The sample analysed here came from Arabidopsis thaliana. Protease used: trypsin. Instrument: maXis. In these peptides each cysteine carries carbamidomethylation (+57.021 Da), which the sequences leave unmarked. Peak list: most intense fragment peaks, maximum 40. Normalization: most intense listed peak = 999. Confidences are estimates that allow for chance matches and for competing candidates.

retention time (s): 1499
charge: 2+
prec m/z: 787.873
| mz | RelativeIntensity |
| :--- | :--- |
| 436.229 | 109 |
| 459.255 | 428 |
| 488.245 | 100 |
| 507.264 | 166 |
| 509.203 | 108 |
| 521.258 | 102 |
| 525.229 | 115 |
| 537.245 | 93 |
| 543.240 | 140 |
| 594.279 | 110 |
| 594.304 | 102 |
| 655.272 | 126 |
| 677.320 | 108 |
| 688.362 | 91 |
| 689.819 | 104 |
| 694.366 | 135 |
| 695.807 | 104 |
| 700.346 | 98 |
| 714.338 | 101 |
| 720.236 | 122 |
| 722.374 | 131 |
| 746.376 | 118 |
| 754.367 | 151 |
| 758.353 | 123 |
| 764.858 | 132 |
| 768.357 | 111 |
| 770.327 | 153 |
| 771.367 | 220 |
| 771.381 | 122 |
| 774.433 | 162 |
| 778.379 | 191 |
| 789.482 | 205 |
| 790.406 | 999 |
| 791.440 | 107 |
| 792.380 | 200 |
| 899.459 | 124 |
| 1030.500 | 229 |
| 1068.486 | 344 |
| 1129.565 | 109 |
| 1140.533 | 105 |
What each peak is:
y9: 1068.49
y13 2+: 695.81
b5: 436.23
b6 +A: 507.26
b7 +S: 594.30
Ranking:
  IAGGHASSGNSFWQR [0.90]
Molecular formula: C68H99N23O21
Calculated monoisotopic mass: 1573.7386 Da
Intensity explained: 13%
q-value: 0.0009
Measured neutral mass: 1573.731 Da
Residues the ladder does not order: I1-A2, G3-H5, S8-R15